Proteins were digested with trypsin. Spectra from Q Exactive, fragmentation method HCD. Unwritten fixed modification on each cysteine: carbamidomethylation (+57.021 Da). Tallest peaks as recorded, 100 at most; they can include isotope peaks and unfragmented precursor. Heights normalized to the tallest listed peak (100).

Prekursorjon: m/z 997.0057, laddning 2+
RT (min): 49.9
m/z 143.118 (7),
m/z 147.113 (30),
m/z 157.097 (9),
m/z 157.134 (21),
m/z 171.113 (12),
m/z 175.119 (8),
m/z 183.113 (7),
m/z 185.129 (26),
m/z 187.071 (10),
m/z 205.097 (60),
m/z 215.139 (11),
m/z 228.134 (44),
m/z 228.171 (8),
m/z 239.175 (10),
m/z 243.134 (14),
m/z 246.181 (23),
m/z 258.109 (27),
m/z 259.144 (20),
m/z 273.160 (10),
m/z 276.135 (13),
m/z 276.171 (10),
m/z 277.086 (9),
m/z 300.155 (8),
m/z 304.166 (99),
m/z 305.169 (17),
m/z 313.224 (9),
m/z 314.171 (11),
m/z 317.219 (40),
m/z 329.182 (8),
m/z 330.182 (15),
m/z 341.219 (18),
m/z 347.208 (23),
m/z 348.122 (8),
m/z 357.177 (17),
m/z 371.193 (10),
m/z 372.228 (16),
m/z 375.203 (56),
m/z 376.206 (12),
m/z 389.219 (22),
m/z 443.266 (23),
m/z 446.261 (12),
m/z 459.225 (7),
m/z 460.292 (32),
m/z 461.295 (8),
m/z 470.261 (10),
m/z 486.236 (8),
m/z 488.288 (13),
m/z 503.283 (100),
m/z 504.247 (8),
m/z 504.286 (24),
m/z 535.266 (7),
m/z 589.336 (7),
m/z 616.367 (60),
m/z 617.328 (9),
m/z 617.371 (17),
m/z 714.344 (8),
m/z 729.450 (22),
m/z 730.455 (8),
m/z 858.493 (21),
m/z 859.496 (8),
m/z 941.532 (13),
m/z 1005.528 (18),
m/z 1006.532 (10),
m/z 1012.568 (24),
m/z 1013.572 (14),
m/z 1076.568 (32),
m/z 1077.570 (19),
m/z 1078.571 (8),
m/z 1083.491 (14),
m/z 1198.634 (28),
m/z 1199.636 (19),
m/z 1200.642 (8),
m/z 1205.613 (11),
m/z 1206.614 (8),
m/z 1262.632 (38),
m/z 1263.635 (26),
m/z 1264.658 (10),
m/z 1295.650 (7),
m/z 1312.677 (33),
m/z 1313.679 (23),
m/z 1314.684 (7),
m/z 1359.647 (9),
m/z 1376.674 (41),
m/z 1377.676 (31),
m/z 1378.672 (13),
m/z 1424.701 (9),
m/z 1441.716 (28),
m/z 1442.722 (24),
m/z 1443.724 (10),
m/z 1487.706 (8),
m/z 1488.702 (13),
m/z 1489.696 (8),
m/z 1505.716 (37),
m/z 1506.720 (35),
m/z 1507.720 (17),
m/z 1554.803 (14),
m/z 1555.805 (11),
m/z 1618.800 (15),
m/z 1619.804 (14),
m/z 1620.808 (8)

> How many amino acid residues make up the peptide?
The peptide is 19 residues long.

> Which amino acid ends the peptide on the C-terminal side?
The residue is lysine (K).

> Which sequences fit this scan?
FGVALENGEAM(+15.99)EIIGEAVK
Assignment confidence: very high
Close rivals: -

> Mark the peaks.
503.283 y5, 304.166 b3, 616.367 y6, 205.097 b2, 375.203 b4, 228.134 int. GVA, 1376.674 y13, 317.219 y3, 1262.632 y12, 1505.716 y14, 1506.720 y14 isotope, 1312.677 y13-CH4SO, 1076.568 y10, 460.292 a5, 1377.676 y13 isotope, 147.113 y1, 1441.716 y14-CH4SO, 1198.634 y12-CH4SO, 258.109 int. GEA, 185.129 int. AL, 1263.635 y12 isotope, 1012.568 y10-CH4SO, 504.286 y5 isotope, 1442.722 y14-CH4SO isotope, 347.208 a4, 246.181 y2, 1313.679 y13-CH4SO isotope, 729.450 y7, 858.493 y8, 157.134 int. AL-CO, 1077.570 y10 isotope, 1199.636 y12-CH4SO isotope, 341.219 int. GVAL, 1005.528 y9, 305.169 b3 isotope, 1507.720 y14 2nd isotope, 357.177 int. LEN, 617.371 y6 isotope, 1618.800 y15, 243.134 int. LE, 1554.803 y15-CH4SO, 1013.572 y10-CH4SO isotope, 1619.804 y15 isotope, 1378.672 y13 2nd isotope, 488.288 b5, 941.532 y9-CH4SO, 1488.702 y14-NH3, 376.206 b4 isotope, 446.261 y4, 171.113 int. VA, 314.171 int. ALE, 1205.613 y11, 215.139 int. LE-CO, 1555.805 y15-CH4SO isotope, 187.071 int. GE, 371.193 int. IGEA, 276.171 a3, 1443.724 y14-CH4SO 2nd isotope, 1006.532 y9 isotope, 157.097 int. GV, 617.328 b6, 277.086 int. M(+15.99)E, 300.155 int. IGE, 1206.614 y11 isotope, 1489.696 y14-NH3 isotope, 1487.706 y14-H2O, 348.122 int. EAM(+15.99), 730.455 y7 isotope, 859.496 y8 isotope, 1200.642 y12-CH4SO 2nd isotope, 228.171 y2-H2O, 714.344 b7-NH3, 461.295 a5 isotope, 1620.808 y15 2nd isotope, 1078.571 y10 2nd isotope, 589.336 a6, 143.118 int. VA-CO, 1314.684 y13-CH4SO 2nd isotope

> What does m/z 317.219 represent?
What appears at m/z 317.219 is y3, namely the last 3 residues (AVK), charge 1+.

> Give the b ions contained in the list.
b2, b3, b4, b5 and b6.

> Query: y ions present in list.
y1, y2, y3, y4, y5, y6, y7, y8, y9, y10, y11, y12, y13, y14 and y15.

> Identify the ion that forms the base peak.
Peak m/z 503.283 -> y5: the last 5 residues (GEAVK), charge 1+.